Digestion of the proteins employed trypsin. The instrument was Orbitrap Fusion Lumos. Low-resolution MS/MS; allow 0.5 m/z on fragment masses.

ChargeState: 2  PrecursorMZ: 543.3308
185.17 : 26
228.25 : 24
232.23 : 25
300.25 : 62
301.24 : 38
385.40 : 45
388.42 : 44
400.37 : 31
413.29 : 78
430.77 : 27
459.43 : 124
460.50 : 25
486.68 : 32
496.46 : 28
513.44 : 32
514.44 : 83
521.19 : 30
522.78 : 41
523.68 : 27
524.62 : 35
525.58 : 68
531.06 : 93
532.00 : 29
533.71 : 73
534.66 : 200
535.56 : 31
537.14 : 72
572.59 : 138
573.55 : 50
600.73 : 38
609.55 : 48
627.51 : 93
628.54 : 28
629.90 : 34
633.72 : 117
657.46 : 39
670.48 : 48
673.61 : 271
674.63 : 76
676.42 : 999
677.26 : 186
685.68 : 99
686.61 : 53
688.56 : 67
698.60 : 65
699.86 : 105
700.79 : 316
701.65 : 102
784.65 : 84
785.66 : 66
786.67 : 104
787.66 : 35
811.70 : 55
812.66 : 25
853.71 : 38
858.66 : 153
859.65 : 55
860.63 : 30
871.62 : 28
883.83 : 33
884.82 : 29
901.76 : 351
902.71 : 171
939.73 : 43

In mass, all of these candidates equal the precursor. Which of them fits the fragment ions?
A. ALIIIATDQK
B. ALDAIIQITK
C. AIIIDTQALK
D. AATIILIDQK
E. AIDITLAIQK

E, AIDITLAIQK.

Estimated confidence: firm, 99%
Peak identities: 300.25 b3; 385.40 a4; 388.42 y3; 413.29 b4; 459.43 y4; 460.50 y4 M+1; 496.46 b5-H2O; 514.44 b5; 534.66 prec-H2O^2; 572.59 y5; 573.55 y5 M+1; 609.55 b6-H2O; 627.51 b6; 628.54 b6 M+1; 673.61 y6; 674.63 y6 M+1; 698.60 b7; 786.67 y7; 787.66 y7 M+1; 811.70 b8; 812.66 b8 M+1; 901.76 y8; 902.71 y8 M+1; 939.73 b9